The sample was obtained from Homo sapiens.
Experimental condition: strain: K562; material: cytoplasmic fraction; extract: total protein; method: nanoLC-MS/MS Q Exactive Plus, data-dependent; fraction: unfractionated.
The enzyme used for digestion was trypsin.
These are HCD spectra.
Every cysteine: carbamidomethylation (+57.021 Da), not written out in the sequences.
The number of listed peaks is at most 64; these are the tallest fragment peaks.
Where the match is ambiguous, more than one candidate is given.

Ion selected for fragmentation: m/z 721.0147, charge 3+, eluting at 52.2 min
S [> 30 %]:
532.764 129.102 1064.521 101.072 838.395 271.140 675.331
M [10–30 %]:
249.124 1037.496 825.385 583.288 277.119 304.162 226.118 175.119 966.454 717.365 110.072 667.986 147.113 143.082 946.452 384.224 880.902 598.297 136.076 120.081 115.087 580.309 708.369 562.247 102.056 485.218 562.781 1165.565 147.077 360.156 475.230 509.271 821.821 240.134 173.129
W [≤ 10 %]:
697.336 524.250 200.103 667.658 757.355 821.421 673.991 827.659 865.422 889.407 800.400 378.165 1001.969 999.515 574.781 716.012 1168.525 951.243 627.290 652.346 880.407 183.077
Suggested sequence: AAQLQHSEKMAQYLEEER
Confidence in the match: almost certain, 99%
Modifications: none | Mass error: -2.2 ppm | Cleavages seen: 14 of 17 | Measured neutral mass: 2160.022 Da | Order not fixed by the main ion series: H6-E8
Matched peaks:
ion	m/z
Q immonium	101.072
E immonium	102.056
H immonium	110.072
a2	115.087
Y immonium	136.076
b2	143.082
y1	175.119
b3	271.140
y2	304.162
b4	384.224
y4	562.247
b10^2	562.781
b11^2	598.297
y5	675.331
y17^3	697.336
b14^2	800.400
y13^2	825.385
y6	838.395
b8	865.422
y14-H2O^2	880.407
y14-NH3^2	880.902
y14^2	889.407
y7	966.454
y8	1037.496
y9	1168.525